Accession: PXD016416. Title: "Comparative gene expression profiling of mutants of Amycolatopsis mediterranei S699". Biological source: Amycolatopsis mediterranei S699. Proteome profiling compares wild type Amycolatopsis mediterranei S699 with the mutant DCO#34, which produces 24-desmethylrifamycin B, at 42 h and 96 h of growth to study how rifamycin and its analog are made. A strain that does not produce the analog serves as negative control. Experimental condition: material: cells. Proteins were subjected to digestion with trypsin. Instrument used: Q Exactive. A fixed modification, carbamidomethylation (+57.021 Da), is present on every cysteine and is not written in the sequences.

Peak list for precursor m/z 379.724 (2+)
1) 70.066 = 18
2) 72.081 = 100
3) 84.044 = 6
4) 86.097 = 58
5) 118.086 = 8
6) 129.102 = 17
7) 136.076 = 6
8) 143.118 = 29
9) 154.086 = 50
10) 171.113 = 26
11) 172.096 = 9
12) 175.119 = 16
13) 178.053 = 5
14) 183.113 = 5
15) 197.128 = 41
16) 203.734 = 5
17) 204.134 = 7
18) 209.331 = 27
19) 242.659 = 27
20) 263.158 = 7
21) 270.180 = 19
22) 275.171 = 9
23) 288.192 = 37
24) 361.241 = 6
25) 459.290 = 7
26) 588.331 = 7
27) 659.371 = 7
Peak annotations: y2 204.13, y3 275.17, y5 459.29, y6 588.33, y7 659.37, b2 171.11, y1-H2O 129.10, a2 143.12, imm V 72.08, imm E-H2O 84.04, imm L/I 86.10
Possible identities:
1. VAEALAGK: 99%
Elemental formula: C33H59N9O11
Backbone bonds with an ion: 5 of 7
Protein match: Histidinol dehydrogenase (hisD, A0A9R0U7M6)
Observed mass: 757.433 Da
Order not shown by the fragments: A4-L5, G7-K8